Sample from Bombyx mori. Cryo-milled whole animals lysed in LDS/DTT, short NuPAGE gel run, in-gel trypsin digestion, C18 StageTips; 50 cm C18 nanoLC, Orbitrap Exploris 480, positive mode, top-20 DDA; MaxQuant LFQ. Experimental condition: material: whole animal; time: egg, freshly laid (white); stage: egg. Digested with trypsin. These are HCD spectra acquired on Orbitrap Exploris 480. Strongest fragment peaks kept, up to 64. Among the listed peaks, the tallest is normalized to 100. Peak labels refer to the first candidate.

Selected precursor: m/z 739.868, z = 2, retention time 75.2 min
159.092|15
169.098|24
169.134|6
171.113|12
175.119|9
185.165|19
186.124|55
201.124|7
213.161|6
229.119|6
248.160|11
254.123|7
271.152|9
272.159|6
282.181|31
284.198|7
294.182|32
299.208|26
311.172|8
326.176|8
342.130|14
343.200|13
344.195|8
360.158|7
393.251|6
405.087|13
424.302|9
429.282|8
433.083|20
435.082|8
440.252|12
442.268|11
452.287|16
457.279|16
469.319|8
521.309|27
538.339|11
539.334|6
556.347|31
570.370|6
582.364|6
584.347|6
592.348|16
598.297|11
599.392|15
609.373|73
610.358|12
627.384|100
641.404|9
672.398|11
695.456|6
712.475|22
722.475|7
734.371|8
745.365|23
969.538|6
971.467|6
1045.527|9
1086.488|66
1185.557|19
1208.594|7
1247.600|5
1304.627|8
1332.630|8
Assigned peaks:
294.18	y2 +FK
393.25	y3 +V
734.37	y6 +PED
1208.59	y10
271.15	b2 +NR
598.30	b5 +PTE
745.37	b6 +F
971.47	b8 +PE
1086.49	b9 +D
1185.56	b10 +V
1332.63	b11 +F
254.12	b2-17
1304.63	a11
Proposed peptides:
1. NRPTEFPEDVFK - 99%
Modified residues: none | Share of listed intensity explained: 21% | Cleavages seen: 7 of 11 | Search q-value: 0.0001 | Observed mass: 1477.721 Da